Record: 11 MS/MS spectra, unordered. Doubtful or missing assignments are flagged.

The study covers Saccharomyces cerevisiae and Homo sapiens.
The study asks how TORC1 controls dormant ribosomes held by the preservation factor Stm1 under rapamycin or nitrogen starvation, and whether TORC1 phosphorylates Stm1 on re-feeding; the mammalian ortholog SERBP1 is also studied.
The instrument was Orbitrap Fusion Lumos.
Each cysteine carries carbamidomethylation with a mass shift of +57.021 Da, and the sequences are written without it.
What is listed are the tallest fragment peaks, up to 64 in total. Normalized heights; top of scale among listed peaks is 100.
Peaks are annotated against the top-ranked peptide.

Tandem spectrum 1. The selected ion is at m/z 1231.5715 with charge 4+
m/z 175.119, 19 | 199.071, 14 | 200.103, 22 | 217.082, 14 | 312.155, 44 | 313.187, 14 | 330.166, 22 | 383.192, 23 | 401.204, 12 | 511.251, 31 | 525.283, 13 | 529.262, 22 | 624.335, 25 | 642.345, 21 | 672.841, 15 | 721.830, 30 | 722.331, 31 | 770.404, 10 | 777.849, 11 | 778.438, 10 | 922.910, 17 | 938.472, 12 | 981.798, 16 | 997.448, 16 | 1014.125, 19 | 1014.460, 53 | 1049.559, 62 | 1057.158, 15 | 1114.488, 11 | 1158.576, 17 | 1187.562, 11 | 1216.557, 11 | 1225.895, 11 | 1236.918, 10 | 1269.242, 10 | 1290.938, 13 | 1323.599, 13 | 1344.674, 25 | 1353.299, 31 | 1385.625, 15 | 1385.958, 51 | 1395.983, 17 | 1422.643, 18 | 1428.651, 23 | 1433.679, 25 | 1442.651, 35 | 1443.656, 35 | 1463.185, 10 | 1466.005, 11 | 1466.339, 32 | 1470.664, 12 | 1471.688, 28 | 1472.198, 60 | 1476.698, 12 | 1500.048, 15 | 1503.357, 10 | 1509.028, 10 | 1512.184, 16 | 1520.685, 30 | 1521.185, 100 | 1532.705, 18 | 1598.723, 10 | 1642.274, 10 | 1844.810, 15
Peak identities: no assignments
First choice: unknown

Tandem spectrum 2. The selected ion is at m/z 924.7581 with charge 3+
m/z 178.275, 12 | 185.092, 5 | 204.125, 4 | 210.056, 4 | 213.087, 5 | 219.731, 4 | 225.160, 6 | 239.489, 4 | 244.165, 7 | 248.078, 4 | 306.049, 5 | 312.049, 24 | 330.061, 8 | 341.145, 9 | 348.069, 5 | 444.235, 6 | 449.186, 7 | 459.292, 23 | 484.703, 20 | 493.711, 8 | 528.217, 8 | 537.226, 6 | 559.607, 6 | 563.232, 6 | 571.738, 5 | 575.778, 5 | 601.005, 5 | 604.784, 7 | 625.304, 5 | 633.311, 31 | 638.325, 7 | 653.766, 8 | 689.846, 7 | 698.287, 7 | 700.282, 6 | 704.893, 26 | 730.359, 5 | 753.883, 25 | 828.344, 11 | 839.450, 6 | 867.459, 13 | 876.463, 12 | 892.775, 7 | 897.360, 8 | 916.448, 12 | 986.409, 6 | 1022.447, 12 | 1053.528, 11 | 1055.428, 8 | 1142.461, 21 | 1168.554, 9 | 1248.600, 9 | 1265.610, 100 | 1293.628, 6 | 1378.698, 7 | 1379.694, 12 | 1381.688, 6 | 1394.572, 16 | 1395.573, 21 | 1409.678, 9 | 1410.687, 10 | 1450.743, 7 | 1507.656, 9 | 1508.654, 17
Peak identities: no assignments
First choice: no reliable match

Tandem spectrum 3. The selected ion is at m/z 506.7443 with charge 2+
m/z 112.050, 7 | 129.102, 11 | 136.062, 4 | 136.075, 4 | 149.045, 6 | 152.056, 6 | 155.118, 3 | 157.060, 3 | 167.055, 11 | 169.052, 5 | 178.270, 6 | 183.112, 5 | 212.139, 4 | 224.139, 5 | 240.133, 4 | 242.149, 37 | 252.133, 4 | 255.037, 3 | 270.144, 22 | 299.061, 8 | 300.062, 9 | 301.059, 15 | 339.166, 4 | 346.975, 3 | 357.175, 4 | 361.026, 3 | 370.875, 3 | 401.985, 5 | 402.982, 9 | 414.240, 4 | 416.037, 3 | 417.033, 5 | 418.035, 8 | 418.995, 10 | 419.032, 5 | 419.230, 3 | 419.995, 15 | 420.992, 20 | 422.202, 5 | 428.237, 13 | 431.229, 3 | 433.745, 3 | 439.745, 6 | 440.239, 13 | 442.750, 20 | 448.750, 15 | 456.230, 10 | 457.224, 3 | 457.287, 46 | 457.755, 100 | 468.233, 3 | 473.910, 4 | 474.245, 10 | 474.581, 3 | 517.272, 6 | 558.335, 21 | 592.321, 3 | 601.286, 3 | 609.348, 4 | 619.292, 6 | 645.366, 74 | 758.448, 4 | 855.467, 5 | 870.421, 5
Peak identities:
- 457.755: p-H3PO4++
- 645.366: y6
- 457.287: y4
- 270.144: b3-H3PO4
- 558.335: y5
- 129.102: y1-H2O
- 758.448: y7
- 357.175: b4-H3PO4
- 414.240: y8-H3PO4++
- 255.037: b2
- 157.060: b2-H3PO4
First choice: SS[+79.9663]ISTPGRK, medium, 70%; else S[+79.9663]SISTPGRK, very low, 30%
Positional isomers that this scan does not fully resolve.

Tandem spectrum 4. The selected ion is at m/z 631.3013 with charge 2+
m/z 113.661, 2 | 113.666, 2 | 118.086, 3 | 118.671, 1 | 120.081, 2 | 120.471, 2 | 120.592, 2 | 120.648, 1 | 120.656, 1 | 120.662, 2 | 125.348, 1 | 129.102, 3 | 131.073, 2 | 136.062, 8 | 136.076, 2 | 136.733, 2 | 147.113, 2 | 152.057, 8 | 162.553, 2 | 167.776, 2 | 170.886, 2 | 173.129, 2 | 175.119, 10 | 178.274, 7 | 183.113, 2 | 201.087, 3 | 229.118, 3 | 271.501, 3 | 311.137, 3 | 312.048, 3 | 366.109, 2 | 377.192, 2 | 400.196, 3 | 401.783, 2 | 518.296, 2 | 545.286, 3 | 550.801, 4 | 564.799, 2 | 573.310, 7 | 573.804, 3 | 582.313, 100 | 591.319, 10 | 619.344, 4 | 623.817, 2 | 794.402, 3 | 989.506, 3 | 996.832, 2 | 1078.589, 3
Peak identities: no assignments
First choice: no reliable match

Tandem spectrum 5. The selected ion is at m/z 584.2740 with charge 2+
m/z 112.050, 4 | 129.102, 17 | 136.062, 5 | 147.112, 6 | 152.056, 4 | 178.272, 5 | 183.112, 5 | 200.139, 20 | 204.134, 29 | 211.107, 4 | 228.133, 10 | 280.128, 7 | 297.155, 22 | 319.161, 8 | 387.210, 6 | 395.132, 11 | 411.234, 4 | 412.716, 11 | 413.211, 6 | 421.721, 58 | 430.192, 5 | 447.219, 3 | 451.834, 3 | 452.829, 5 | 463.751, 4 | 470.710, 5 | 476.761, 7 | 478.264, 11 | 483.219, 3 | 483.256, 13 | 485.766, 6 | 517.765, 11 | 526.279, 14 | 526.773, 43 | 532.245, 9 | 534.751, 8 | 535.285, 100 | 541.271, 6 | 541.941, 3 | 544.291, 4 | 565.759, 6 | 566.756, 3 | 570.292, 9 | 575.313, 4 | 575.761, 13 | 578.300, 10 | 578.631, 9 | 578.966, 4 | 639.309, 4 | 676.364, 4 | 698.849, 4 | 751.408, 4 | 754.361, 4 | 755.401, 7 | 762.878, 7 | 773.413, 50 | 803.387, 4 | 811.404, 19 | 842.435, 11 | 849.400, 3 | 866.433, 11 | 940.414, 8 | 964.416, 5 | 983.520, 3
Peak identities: no assignments
First choice: no peptide assigned

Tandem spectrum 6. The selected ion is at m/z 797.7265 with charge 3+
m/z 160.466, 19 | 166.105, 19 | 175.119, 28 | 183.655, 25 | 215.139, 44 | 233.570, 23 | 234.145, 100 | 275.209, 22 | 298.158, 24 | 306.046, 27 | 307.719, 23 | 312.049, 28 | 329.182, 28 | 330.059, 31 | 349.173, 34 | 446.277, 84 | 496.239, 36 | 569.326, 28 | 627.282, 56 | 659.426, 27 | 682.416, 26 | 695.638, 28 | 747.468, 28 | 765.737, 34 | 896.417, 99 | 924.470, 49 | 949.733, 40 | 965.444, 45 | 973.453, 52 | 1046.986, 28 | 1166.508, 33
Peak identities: no assignments
First choice: unidentified

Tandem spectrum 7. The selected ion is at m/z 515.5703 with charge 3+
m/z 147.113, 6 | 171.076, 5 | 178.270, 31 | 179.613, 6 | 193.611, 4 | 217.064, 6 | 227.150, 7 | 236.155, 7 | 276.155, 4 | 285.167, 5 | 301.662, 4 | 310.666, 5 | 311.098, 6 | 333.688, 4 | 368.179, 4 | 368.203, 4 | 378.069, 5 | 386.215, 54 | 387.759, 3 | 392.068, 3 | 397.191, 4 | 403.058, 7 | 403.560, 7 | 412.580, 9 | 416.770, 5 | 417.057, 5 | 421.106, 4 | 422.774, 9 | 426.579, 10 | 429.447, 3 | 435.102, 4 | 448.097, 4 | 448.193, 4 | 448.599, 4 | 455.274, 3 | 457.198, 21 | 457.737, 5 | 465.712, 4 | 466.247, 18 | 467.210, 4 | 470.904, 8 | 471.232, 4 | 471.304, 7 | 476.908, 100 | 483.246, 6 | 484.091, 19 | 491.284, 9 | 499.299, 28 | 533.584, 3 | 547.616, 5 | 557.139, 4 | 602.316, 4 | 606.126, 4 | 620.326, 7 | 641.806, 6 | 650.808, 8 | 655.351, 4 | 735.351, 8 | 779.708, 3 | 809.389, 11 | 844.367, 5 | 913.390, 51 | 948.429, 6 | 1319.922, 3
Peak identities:
- 386.215: b3
- 499.299: b4
- 491.284: y4
- 650.808: b12-H3PO4++
- 735.351: y6
- 620.326: y5
- 471.304: a4
- 147.113: y1
- 948.429: y9-H3PO4
- 310.666: y5++
- 285.167: b2
- 655.351: b6-H3PO4
- 301.662: y5-H2O++
- 368.179: y6++
- 193.611: b3++
- 368.203: b3-H2O
- 602.316: y5-H2O
- 276.155: y2
First choice: RQTIS[+79.9663]SGDESKEK, low, 50%; else RQTISS[+79.9663]GDESKEK, low, 50%
Positional isomers that this scan does not fully resolve.

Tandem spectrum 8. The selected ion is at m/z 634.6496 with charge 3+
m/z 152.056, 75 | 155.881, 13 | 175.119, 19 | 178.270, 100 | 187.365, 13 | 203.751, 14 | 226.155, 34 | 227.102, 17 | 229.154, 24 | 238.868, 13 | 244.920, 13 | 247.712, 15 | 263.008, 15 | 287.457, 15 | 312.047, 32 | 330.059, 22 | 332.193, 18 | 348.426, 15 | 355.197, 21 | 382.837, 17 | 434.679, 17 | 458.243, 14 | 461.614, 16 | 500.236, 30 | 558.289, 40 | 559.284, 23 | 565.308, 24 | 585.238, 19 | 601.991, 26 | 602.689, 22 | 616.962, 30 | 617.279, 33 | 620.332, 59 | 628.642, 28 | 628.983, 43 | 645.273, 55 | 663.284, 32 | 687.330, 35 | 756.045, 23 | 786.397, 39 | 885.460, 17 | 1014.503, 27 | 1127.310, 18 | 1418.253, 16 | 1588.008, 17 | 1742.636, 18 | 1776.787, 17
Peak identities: no assignments
First choice: no peptide assigned

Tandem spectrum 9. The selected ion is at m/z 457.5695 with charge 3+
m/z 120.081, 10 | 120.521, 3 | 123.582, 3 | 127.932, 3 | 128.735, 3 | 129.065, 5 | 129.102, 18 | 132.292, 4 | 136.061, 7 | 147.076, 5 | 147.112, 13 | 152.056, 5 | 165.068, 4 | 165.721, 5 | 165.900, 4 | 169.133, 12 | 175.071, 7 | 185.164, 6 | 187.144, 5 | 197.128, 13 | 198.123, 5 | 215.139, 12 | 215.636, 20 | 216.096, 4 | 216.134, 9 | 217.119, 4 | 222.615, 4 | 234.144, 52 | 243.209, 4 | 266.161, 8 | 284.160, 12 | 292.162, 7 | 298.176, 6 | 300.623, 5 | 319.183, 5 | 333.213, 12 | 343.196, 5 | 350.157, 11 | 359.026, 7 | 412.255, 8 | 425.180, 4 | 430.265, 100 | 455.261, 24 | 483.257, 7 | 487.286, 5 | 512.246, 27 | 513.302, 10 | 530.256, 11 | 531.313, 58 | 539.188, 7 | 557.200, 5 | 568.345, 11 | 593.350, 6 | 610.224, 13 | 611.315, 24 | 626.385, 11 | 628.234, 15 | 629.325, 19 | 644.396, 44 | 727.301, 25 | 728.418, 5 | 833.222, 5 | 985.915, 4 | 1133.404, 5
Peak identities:
- 430.265: y4
- 531.313: y5
- 234.144: y2
- 644.396: y6
- 727.301: b7
- 215.636: y4++
- 629.325: b7-H3PO4
- 129.102: y1-H2O
- 628.234: b6
- 610.224: b6-H2O
- 197.128: int PV
- 147.112: y1
- 333.213: y3
- 284.160: int PVS
- 215.139: int IT
- 169.133: int PV-CO
- 530.256: b6-H3PO4
- 626.385: y6-H2O
- 513.302: y5-H2O
- 216.134: y2-H2O
- 412.255: y4-H2O
- 266.161: y5++
- 539.188: b5-H2O
- 175.071: b2
- 298.176: int TPV
- 593.350: y12-H3PO4++
- 147.076: a2
- 557.200: b5
- 187.144: int IT-CO
- 217.119: y2-NH3
First choice: SSS[+79.9663]KSAVITPVSK, medium, 80%; else SS[+79.9663]SKSAVITPVSK, very low, 10%; else SSSKS[+79.9663]AVITPVSK, very low, 5%
Positional isomers that this scan does not fully resolve.

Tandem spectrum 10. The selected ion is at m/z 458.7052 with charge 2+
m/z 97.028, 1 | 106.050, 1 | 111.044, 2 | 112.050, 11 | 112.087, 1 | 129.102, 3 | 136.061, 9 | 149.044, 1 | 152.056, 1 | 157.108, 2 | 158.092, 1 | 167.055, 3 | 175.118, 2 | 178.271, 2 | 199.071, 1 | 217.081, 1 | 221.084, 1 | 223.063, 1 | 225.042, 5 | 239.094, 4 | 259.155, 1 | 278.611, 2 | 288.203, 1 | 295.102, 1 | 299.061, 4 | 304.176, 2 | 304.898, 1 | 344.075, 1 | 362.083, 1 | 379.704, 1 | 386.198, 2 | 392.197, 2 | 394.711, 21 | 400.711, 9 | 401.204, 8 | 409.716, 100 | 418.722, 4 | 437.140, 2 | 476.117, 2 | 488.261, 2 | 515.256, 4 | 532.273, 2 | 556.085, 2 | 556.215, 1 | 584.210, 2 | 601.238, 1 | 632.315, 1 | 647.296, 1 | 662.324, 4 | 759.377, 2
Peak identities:
- 409.716: p-H3PO4++
- 662.324: y6-H3PO4
- 515.256: y5-H3PO4
- 488.261: b4
- 157.108: y1-H2O
- 175.118: y1
- 304.176: b2
- 112.087: immonium R-NH3
- 158.092: y1-NH3
First choice: RFPSS[+79.9663]SR, low, 50%; else RFPSSS[+79.9663]R, low, 40%; else RFPS[+79.9663]SSR, very low, 5%
Positional isomers that this scan does not fully resolve.

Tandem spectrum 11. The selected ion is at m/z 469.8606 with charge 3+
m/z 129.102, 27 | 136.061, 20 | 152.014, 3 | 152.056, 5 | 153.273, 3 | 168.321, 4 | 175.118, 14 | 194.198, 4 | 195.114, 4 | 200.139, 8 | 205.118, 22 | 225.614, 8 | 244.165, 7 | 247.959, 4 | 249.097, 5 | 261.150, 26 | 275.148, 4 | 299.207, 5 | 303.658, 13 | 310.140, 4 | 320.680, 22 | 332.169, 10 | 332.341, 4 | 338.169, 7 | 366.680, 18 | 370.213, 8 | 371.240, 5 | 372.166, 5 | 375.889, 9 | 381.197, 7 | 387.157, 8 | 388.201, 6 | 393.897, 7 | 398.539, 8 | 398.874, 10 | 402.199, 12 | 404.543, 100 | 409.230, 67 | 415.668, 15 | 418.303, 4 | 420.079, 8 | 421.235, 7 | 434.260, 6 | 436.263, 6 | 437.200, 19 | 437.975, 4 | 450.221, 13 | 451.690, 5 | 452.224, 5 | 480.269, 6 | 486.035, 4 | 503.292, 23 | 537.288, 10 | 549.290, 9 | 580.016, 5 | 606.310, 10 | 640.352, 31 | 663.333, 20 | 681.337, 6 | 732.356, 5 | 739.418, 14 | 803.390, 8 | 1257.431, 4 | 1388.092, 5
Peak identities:
- 409.230: y3
- 205.118: y3++
- 663.333: y7-H3PO4
- 437.200: p-H3PO4+++
- 415.668: b8-H3PO4++
- 175.118: y1
- 303.658: b6-H3PO4++
- 450.221: b4-H3PO4
- 537.288: y5
- 606.310: b6-H3PO4
- 332.169: y7-H3PO4++
- 549.290: b5-H3PO4
- 387.157: b7-H3PO4++
- 225.614: b4-H3PO4++
- 381.197: b3
- 480.269: y4
- 275.148: b5-H3PO4++
First choice: SRHS[+79.9663]VGS[+79.9663]GAPHR, fairly high, 90%; else S[+79.9663]RHSVGS[+79.9663]GAPHR, very low, 5%
Positional isomers that this scan does not fully resolve.